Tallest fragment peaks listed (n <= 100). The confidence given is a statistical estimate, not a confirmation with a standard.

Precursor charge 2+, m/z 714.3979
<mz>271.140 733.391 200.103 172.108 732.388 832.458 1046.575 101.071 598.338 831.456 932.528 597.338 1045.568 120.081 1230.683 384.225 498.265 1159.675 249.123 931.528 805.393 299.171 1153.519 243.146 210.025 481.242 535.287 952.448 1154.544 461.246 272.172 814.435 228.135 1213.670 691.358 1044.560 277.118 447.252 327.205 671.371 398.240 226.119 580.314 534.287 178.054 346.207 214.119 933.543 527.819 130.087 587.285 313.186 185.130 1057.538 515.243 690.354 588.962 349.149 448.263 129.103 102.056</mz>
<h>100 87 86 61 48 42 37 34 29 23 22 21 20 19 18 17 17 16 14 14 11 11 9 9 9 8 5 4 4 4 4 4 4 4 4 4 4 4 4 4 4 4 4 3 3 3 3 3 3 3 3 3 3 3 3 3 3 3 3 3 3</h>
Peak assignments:
346.207 → y(4)
447.252 → y(5)
534.287 → y(6)
732.388 → y(8)
831.456 → y(9)
1044.560 → y(11)
200.103 → b(2)
271.140 → b(3)
384.225 → b(4)
498.265 → b(5)
597.338 → b(6)
129.103 → y(1)-H2O
130.087 → y(1)-NH3
814.435 → y(9)-NH3
481.242 → b(5)-NH3
580.314 → b(6)-NH3
101.071 → a(1)
172.108 → a(2)
243.146 → a(3)
185.130 → int. AL
214.119 → int. NV
228.135 → int. LN
299.171 → int. ALN
313.186 → int. NVV
327.205 → int. LNV
398.240 → int. ALNV
515.243 → int. PTSTGA
Leading candidate: (cam)-AAALNVVPTSTGAAK
Confidence in the match: favoured
Neutral mass: 1426.781 Da

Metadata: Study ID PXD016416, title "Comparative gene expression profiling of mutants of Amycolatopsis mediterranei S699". Species: Amycolatopsis mediterranei S699. Experimental condition: material: cells. The protein sample was treated with trypsin for digestion. Which instrument? Q Exactive.